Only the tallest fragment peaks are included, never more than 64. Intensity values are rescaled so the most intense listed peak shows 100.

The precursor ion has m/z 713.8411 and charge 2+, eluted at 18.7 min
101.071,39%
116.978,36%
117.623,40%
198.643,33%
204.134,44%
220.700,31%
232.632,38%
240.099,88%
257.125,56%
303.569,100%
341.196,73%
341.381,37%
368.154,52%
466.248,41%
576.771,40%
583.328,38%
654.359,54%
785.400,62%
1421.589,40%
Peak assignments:
- 204.134: y2
- 341.196: y3
- 583.328: y5
- 654.359: y6
- 785.400: y7
- 240.099: b2-18
- 368.154: b3-18
- 257.125: internal QQ
- 101.071: imm. Q
Top candidate: EQQQQMAELHGK, probability 0.90
Mods: none | Formula: C58H95N19O21S | Theoretical neutral mass: 1425.6671 Da | Precursor mass error: +0.4 ppm | Intensity explained: 54% | Bonds covered: 5 of 11 | Order not fixed by the main ion series: E1-Q5, E8-L9, G11-K12

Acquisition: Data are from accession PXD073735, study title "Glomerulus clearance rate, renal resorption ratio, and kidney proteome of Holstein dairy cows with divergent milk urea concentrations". Source species: Bos taurus. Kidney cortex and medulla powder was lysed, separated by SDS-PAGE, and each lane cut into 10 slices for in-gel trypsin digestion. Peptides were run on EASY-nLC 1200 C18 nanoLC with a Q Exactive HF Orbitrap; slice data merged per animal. The sample: strain: German Holstein; material: kidney cortex and medulla; medium: total mixed ration, 15% crude protein. For digestion, trypsin was used. Spectra from Q Exactive HF.